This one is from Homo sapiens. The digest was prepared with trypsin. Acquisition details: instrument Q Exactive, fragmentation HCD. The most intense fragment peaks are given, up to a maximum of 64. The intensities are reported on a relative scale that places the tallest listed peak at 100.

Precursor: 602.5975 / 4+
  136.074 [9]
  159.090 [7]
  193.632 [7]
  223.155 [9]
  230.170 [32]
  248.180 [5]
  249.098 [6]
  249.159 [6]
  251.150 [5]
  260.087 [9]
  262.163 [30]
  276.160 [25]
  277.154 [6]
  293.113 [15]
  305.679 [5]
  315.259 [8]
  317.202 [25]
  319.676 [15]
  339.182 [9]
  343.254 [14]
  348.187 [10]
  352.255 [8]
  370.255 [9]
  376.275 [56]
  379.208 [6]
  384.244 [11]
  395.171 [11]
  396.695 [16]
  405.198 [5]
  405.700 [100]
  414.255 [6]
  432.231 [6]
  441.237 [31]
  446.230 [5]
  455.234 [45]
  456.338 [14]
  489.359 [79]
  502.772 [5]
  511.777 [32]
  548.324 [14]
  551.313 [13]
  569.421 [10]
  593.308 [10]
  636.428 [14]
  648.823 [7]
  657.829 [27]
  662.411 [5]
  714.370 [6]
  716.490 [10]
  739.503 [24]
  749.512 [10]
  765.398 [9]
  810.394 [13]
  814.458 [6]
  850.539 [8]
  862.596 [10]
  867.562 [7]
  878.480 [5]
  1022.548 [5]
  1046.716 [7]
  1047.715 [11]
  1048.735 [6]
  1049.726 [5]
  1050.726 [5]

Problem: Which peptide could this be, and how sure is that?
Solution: [+229.1629]-SPHSGDVLYELLQHILK[+229.1629]
Estimated probability: 99%

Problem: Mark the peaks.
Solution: y(1) (376.275) | y(2) (489.359) | y(4) (739.503) | y(4)++ (370.255) | y(5) (867.562) | b(1) (317.202) | b(2) (414.255) | b(3) (551.313) | b(3)++ (276.160) | b(4)++ (319.676) | b(5)++ (348.187) | b(6) (810.394) | b(6)++ (405.700) | b(7)++ (455.234) | b(8) (1022.548) | b(8)++ (511.777) | b(9)++ (593.308) | b(10)++ (657.829) | b(11)++ (714.370) | y(5)-NH3 (850.539) | b(5)-H2O++ (339.182) | b(6)-H2O++ (396.695) | b(7)-H2O++ (446.230) | b(8)-H2O++ (502.772) | b(10)-H2O++ (648.823) | int HI-CO (223.155) | int LY-CO (249.159) | int HI (251.150) | int SGD (260.087) | int LY (277.154) | int YE (293.113) | int LQH (379.208) | immonium Y (136.074) | whole tag (230.170)

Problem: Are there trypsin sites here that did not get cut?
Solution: No missed sites.

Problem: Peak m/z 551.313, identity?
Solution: m/z: 551.313 | Ion: b(3) | Description: the first 3 residues (SPH), charge 1+

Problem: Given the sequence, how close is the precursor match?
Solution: We calculate m/z 602.5992, so the error is -2.8 ppm.

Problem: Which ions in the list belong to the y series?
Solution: y1, y2, y4 and y5.